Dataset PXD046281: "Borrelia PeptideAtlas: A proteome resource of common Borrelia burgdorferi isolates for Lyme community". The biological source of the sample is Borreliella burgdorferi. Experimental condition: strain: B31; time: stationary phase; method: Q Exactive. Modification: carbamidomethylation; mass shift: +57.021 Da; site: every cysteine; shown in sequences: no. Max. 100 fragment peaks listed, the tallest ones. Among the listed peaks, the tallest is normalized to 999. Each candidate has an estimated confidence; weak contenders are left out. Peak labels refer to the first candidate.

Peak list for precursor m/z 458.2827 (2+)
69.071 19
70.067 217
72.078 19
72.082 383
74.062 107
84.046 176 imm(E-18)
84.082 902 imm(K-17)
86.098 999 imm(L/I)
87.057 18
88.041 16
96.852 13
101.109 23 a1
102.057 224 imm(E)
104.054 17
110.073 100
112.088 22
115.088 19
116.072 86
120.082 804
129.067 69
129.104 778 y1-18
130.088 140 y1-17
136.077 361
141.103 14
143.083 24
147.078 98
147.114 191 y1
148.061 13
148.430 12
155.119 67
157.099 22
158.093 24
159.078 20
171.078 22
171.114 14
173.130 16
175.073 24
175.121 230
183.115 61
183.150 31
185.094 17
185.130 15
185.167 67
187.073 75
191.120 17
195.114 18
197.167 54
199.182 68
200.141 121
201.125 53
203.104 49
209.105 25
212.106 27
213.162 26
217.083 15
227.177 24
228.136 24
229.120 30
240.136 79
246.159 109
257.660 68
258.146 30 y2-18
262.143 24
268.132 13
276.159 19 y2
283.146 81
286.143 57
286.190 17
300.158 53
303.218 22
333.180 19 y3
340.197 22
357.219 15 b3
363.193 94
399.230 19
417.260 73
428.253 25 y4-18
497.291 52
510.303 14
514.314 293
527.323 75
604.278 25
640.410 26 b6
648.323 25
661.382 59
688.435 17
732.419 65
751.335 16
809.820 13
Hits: {"KIN(deam)ILGEK": 0.99}
Error: +7.8 ppm
Share of listed intensity explained: 41%
Order taken from the database: K1-N3